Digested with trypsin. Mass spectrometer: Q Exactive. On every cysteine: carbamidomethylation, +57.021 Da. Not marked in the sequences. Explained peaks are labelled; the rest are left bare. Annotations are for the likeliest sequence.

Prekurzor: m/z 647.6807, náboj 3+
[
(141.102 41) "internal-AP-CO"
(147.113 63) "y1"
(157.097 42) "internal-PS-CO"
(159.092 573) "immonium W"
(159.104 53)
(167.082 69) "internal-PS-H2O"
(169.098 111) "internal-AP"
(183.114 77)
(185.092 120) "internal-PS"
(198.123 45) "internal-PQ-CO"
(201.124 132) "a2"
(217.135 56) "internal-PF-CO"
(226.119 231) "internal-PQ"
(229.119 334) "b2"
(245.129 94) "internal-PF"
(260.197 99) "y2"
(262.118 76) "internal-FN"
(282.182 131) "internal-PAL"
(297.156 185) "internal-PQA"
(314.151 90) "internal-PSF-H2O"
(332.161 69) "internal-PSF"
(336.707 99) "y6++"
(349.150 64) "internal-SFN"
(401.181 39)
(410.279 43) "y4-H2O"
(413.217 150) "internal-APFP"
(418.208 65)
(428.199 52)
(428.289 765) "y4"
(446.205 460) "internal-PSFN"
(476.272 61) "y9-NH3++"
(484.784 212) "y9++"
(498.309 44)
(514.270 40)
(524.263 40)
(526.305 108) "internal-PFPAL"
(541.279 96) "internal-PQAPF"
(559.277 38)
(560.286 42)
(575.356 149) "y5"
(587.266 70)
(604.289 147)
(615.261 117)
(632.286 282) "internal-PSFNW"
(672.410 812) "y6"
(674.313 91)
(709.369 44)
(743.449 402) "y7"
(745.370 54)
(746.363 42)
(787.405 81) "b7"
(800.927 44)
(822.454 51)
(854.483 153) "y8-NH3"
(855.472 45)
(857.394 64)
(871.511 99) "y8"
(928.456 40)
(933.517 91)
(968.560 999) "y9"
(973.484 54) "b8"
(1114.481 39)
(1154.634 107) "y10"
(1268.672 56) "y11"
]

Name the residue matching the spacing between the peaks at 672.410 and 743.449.
Peak-to-peak difference 71.039; matches alanine (A), residue mass 71.037.

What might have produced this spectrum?
LDIPSFNWPQAPFPALK
Confidence in the match: 0.99